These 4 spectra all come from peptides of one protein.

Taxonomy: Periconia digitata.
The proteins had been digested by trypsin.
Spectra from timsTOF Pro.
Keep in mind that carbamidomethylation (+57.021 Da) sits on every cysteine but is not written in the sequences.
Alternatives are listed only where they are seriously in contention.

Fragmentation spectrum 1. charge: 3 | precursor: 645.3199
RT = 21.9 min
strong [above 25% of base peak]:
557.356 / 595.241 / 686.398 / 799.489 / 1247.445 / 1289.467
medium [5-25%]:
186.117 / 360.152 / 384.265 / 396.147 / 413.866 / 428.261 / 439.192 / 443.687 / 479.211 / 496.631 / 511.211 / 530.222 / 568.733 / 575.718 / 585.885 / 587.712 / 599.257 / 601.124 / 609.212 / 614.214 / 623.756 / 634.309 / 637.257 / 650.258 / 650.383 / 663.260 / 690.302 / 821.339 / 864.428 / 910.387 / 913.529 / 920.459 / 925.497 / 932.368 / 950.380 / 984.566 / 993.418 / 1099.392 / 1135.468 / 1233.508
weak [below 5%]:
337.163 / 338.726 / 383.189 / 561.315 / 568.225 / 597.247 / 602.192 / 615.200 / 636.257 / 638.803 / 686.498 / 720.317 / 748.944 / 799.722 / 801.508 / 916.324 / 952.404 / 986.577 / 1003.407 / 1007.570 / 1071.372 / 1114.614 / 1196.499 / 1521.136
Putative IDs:
#1 EEHAQPEEANLEPTLVK: 99%
Annotated peaks:
y5: 557.36
y6: 686.40
y7: 799.49
y8: 913.53
y9: 984.57
b3: 396.15
b5: 595.24
b7: 821.34
b8: 950.38
b9++: 511.21
b10: 1135.47
b10++: 568.23
b8-H2O: 932.37
b9-H2O: 1003.41

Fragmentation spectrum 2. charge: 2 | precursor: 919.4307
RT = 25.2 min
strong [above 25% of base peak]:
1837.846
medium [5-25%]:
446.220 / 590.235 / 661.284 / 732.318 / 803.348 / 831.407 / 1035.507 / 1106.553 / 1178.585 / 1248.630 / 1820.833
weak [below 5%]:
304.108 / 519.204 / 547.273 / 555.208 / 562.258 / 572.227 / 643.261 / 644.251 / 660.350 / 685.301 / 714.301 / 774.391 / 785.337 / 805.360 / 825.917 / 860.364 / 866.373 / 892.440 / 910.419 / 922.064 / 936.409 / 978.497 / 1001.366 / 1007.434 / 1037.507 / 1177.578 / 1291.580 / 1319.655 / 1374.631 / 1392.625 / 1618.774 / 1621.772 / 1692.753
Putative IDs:
#1 TDSSQAAAAGFGNLTPDSK: 99%
Annotated peaks:
y4: 446.22
y5: 547.27
y6: 660.35
y7: 774.39
y8: 831.41
y9: 978.50
y10: 1035.51
y11: 1106.55
y12: 1177.58
y13: 1248.63
y14: 1319.66
y17: 1621.77
b3: 304.11
b5: 519.20
b6: 590.24
b7: 661.28
b8: 732.32
b9: 803.35
b10: 860.36
b11: 1007.43
b14: 1291.58
b15: 1392.63
b6-H2O: 572.23
b7-H2O: 643.26
b7-NH3: 644.25
b8-H2O: 714.30
b9-H2O: 785.34
b15-H2O: 1374.63
precursor-H2O++: 910.42
precursor: 1837.85

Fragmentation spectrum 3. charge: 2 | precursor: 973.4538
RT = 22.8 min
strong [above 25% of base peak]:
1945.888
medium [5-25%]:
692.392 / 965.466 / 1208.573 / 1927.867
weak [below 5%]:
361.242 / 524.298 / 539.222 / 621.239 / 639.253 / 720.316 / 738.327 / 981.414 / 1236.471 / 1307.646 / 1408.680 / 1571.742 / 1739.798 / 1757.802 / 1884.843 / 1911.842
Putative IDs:
#1 TSGEYTVNEDGTPAYITK: 99%
Annotated peaks:
y3: 361.24
y4: 524.30
y6: 692.39
y11: 1208.57
y12: 1307.65
y13: 1408.68
y14: 1571.74
y16: 1757.80
b6: 639.25
b7: 738.33
b9: 981.41
y16-H2O: 1739.80
b6-H2O: 621.24
b7-H2O: 720.32
b12-H2O: 1236.47
precursor: 1945.89

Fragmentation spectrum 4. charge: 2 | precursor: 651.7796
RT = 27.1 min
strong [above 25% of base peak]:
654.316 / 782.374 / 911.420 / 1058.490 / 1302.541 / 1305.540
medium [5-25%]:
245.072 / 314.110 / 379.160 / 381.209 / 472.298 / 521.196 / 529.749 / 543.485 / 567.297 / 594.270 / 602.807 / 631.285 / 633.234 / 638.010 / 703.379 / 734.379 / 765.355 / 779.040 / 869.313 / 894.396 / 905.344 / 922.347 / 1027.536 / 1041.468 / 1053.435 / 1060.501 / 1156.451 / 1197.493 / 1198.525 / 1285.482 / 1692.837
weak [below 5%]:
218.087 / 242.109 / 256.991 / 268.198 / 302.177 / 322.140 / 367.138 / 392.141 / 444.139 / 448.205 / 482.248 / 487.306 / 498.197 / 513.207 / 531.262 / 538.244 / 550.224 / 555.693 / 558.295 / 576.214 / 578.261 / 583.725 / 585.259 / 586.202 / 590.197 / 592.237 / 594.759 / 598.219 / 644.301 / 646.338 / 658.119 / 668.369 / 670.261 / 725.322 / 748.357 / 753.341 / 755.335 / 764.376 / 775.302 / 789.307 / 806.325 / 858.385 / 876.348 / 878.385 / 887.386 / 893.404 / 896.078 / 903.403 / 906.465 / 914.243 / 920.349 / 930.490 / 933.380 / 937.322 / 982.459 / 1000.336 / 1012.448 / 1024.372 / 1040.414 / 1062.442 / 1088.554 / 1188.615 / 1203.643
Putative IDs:
#1 DEFEQSWYAK: 99%
Annotated peaks:
y3: 381.21
y4: 567.30
y5: 654.32
y6: 782.37
y7: 911.42
y8: 1058.49
y8++: 529.75
y9++: 594.27
b2: 245.07
b3: 392.14
b4: 521.20
b7: 922.35
b9: 1156.45
y6-H2O: 764.38
y6-NH3: 765.36
y7-H2O: 893.40
y7-NH3: 894.40
y8-NH3: 1041.47
y9-H2O++: 585.26
b7-NH3: 905.34

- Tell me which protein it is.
  Altered inheritance of mitochondria protein 21 (PDIGIT_LOCUS13739, A0A9W4USB4).

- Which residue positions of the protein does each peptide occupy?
  TDSSQAAAAGFGNLTPDSK (140-158), DEFEQSWYAK (265-274), TSGEYTVNEDGTPAYITK (468-485), EEHAQPEEANLEPTLVK (894-910).

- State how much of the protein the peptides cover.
  That is 64 of 999 residues, so 6%.